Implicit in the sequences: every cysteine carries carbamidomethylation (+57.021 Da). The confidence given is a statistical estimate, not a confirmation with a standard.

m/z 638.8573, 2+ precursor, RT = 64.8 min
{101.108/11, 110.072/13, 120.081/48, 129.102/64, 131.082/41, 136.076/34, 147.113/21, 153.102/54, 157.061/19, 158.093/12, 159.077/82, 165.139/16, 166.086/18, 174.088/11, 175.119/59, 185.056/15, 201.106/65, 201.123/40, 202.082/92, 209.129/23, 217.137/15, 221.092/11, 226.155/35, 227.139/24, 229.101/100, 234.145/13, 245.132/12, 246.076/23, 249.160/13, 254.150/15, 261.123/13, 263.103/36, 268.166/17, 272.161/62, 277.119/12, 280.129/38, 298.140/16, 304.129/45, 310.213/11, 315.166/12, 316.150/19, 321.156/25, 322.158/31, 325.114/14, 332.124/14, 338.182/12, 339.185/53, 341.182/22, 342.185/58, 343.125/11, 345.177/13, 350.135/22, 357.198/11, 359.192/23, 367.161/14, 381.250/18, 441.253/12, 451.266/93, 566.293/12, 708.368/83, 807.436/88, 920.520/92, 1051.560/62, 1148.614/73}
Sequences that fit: {"KPMLVAADIYR": "very high"}
Mods: none | Elemental formula: C58H97N15O15S | Backbone bonds with an ion: 9 of 10 | Precursor neutral mass: 1275.700 Da | Order not shown by the fragments: none
Assignments:
- 451.266: y3+
- 920.520: y8+
- 807.436: y7+
- 708.368: y6+
- 1148.614: y10+
- 1051.560: y9+
- 175.119: y1+
- 342.185: internal PML
- 339.185: b3-H2O+
- 226.155: b2+
- 136.076: immonium Y
- 321.156: y2-NH3+
- 209.129: b2-NH3+
- 158.093: y1-NH3+
- 566.293: y4+
- 338.182: y2+
- 441.253: internal PMLV
- 101.108: a1+
- 357.198: b3+

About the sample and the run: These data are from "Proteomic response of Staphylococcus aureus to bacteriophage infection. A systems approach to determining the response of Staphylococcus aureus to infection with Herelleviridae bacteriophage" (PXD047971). The biological source of the sample is Staphylococcus aureus. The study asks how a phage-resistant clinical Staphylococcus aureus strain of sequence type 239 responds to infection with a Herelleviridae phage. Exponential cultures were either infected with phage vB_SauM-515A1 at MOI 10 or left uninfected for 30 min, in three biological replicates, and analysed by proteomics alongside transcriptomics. Recorded for this sample: strain: SA191REV (sequence type 239); material: cells; medium: LB. Protease used: trypsin. Spectrometer: Q Exactive HF.